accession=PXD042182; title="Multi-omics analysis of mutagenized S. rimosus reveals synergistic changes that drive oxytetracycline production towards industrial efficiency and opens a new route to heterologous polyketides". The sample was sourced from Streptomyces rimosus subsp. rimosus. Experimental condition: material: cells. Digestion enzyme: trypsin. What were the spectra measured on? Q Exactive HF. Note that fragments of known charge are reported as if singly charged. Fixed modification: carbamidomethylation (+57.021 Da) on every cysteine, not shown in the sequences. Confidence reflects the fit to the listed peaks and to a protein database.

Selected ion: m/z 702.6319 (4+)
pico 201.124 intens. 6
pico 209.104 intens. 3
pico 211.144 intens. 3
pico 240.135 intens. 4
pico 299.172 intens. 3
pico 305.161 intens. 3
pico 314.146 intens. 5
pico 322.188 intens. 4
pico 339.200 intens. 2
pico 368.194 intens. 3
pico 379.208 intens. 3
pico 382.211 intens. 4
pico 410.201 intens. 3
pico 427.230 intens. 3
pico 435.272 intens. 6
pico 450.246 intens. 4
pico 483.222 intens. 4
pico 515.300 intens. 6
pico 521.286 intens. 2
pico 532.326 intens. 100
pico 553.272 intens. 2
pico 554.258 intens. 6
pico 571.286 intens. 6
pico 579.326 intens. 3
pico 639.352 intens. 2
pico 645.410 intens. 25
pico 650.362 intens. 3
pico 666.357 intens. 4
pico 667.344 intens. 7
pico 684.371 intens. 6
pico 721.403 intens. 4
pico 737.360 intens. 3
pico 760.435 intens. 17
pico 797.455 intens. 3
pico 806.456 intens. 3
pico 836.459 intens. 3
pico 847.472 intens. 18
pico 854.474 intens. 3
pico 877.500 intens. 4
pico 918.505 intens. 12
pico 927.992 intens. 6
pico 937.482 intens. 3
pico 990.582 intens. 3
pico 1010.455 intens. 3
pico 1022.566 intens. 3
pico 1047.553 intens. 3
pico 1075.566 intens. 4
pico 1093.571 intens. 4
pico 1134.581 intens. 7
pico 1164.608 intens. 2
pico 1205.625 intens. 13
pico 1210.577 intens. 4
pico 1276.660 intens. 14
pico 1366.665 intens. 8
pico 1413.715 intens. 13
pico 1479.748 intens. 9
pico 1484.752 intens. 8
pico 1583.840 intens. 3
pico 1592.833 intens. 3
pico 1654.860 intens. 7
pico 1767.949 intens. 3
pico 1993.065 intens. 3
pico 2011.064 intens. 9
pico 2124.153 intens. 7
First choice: GSLGANAILGVSLAVAHAASEASDLPLFR
Certainty: 99%
Chemical formula: C124H203N35O39
Monoisotopic mass: 2806.4977 Da
Precursor mass error: +0.3 ppm
Intensity explained: 81%
Bond coverage: 20 of 28
Taxon: Streptomyces rimosus
Stretches of unproven order: G1-A7, A14-V15, F28-R29
Fragment ions:
mz,ion
532.326,y(4)
645.410,y(5)
847.472,y(7)
760.435,y(6)
1276.660,y(12)
1205.625,y(11)
1413.715,y(13)
918.505,y(8)
2011.064,y(20)
1484.752,y(14)
1134.581,y(10)
667.344,b(8)-NH3
2124.153,y(21)
1654.860,y(16)
435.272,y(3)
554.258,b(7)-NH3
201.124,SL internal
684.371,b(8)
571.286,b(7)
927.992,y(18)²⁺
515.300,y(4)-NH3
314.146,GANA internal
483.222,b(6)-NH3
240.135,b(3)-H2O
322.188,y(2)
666.357,b(8)-H2O
854.474,b(10)
1993.065,y(20)-H2O
836.459,b(10)-H2O
1767.949,y(17)
299.172,NAI internal
211.144,LP internal
797.455,b(9)
1022.566,b(12)-H2O
209.104,AH internal
379.208,AVAH internal
1047.553,y(9)
305.161,y(2)-NH3
368.194,b(5)-H2O
553.272,b(7)-H2O